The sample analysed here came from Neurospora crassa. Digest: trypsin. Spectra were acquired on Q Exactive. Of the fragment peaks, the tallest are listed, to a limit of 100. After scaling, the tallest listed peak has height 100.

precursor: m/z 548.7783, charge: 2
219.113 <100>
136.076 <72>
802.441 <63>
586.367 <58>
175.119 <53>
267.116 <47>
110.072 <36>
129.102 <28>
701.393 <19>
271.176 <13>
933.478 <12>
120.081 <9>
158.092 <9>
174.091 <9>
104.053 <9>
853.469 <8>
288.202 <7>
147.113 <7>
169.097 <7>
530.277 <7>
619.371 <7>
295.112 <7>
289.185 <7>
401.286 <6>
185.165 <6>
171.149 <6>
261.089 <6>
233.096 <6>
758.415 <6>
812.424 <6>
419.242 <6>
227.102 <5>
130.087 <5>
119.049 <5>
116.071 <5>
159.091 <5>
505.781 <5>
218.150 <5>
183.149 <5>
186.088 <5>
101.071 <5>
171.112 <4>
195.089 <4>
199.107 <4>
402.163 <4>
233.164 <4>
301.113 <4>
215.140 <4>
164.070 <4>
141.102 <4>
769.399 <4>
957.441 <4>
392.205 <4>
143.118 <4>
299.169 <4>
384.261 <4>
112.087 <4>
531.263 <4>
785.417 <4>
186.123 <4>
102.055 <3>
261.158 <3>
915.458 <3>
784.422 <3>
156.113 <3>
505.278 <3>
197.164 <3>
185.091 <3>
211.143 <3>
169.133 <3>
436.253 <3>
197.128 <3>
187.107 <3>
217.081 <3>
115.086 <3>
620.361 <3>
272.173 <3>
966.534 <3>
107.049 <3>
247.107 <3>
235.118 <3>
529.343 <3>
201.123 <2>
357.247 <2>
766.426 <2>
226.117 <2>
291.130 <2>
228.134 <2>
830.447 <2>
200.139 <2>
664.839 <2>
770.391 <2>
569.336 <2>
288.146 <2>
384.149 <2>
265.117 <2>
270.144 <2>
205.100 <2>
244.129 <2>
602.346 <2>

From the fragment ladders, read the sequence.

Precursor m/z 548.7783 at 2+ works out to 1095.542 Da neutral mass.

y series read C-terminus first; origin at water plus a proton (19.018):
y1 175.119: +156.101 = R
y2 288.202: +113.083 = L/I
y3 401.286: +113.084 = L/I
y4 529.343: +128.057 = Q
y5 586.367: +57.024 = G
y6 701.393: +115.026 = D
y7 802.441: +101.048 = T
y8 933.478: +131.037 = M
Beyond the last y ion, up to the whole peptide (MH+): 163.07 = Y

The peptide comes out as YMTDGQLLR, calculated mass 1095.538 Da. The mass differences alone cannot distinguish L from I.

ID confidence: almost certain
Fragment assignments: [(101.071, "imm. Q"), (104.053, "imm. M"), (112.087, "imm. R-NH3"), (136.076, "imm. Y"), (158.092, "y1-NH3"), (175.119, "y1"), (186.088, "GQ internal"), (205.100, "MT-CO internal"), (217.081, "TD internal"), (233.096, "MT internal"), (267.116, "a2"), (271.176, "y2-NH3"), (288.202, "y2"), (295.112, "b2"), (299.169, "GQL internal"), (301.113, "DGQ internal"), (384.261, "y3-NH3"), (401.286, "y3"), (402.163, "TDGQ internal"), (529.343, "y4"), (569.336, "y5-NH3"), (586.367, "y5"), (701.393, "y6"), (784.422, "y7-H2O"), (785.417, "y7-NH3"), (802.441, "y7"), (933.478, "y8")]